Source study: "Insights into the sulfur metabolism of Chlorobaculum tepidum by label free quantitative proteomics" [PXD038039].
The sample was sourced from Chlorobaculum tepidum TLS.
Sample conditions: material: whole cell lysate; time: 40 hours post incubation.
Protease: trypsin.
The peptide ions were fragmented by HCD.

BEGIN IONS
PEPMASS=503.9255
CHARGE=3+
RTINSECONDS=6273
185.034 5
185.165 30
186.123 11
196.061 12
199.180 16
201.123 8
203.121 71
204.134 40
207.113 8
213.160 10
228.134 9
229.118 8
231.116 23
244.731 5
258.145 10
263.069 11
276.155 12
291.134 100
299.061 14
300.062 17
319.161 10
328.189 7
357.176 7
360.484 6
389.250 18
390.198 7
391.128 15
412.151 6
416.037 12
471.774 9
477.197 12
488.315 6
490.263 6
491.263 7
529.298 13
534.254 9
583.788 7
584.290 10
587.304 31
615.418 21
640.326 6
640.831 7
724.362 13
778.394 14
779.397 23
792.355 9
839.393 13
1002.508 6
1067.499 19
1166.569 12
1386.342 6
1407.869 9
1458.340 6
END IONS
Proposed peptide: MVIVDIDHPDVEK
Posterior probability: 0.99
Molecular formula: C66H108N16O22S | Theoretical neutral mass: 1508.7545 Da | Mass error: +0.1 ppm | Intensity explained: 33% | Cleavages seen: 7 of 12 | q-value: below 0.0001 | Protein match: Vitamin B12-dependent ribonucleotide reductase (CT0578, Q8KEV4) | Protein positions: 239-251 | Organism: Chlorobaculum tepidum | Neutral mass: 1508.755 Da
Peaks accounted for:
- 203.121: a2
- 231.116: b2
- 258.145: y2-H2O
- 276.155: y2
- 328.189: internal IVD
- 534.254: y9^2+
- 583.788: y10^2+
- 584.290: y10^2+ M+1
- 587.304: y5
- 640.326: y11^2+
- 640.831: y11^2+ M+1
- 724.362: y6
- 839.393: y7
- 1002.508: b9-H2O
- 1067.499: y9
- 1166.569: y10